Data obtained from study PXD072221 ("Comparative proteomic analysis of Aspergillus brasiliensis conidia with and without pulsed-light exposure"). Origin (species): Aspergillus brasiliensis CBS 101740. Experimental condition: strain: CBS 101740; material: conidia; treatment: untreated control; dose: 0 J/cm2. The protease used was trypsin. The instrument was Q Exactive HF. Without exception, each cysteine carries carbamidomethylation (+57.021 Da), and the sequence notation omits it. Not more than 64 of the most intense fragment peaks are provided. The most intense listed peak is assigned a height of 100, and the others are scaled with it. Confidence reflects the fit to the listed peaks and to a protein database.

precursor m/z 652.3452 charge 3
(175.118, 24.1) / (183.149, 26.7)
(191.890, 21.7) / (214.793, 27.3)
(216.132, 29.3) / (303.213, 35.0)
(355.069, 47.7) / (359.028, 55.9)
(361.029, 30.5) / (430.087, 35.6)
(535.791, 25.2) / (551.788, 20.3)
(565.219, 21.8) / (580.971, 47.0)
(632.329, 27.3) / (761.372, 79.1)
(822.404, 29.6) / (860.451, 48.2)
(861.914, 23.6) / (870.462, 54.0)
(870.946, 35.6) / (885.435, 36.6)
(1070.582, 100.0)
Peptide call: SKPAAGSTNAPLVEAEEKR
How sure: 90%
Modifications: none | Molecular formula: C82H139N25O30 | Monoisotopic mass: 1954.0120 Da | Mass error: +0.9 ppm | Cleavages seen: 7 of 18 | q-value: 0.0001 | Organism: Aspergillus brasiliensis | Precursor neutral mass: 1954.014 Da | Residues the ladder does not order: S1-K2, P3-A10, P11-L12, A15-E17
Matched peaks:
  175.118 y1
  216.132 b2
  303.213 y2
  535.791 y9²⁺
  632.329 y5
  761.372 y6
  860.451 y7
  870.462 y17²⁺
  885.435 b10
  1070.582 y9